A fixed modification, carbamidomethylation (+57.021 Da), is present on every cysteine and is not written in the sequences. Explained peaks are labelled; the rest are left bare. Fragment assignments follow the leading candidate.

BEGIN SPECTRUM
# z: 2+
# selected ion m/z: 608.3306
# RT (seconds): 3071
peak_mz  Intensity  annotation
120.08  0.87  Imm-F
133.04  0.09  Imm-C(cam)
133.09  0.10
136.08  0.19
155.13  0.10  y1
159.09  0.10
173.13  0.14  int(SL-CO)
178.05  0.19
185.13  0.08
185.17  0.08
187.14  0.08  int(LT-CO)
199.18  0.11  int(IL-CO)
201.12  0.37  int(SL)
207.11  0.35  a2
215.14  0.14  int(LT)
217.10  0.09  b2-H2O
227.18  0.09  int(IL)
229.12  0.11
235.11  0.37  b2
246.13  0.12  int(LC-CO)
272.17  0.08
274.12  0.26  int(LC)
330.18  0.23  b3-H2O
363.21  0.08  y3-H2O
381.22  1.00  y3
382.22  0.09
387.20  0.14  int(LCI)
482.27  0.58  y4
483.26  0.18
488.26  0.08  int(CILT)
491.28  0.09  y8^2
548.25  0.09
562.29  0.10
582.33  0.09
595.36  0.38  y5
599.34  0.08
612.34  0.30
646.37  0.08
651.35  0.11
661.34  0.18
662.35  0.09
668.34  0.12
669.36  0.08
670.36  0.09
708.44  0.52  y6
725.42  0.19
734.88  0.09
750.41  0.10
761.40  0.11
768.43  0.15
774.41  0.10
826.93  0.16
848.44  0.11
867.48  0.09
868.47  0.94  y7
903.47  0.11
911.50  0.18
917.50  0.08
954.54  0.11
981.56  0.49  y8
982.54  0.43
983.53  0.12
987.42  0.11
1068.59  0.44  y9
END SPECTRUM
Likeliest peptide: FSLCILTPEK(+8.01)
Assignment confidence: 0.99
Mods: a heavy SILAC label on K10
Molecular formula: C49[13C]6H90N10[15N]2O16S
Precursor mass error: +0.5 ppm
Matched intensity: 63%
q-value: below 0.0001
Protein match: Myosin phosphatase Rho-interacting protein (MPRIP, Q6WCQ1)
Protein positions: 117-126
Protein's organism: Homo sapiens
Measured neutral mass: 1214.647 Da
Order not shown by the fragments: P8-E9

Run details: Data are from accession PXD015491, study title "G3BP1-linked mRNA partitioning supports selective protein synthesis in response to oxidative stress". The sample analysed here came from Homo sapiens. Conditions of this sample: strain: PC-3; material: cells; extract: streptavidin pull-down of APEX-biotinylated proteins; silac mix: light empty-vector APEX control and heavy APEX-G3BP1. The peptides come from proteins digested with trypsin. Measured on Orbitrap Fusion Lumos (HCD).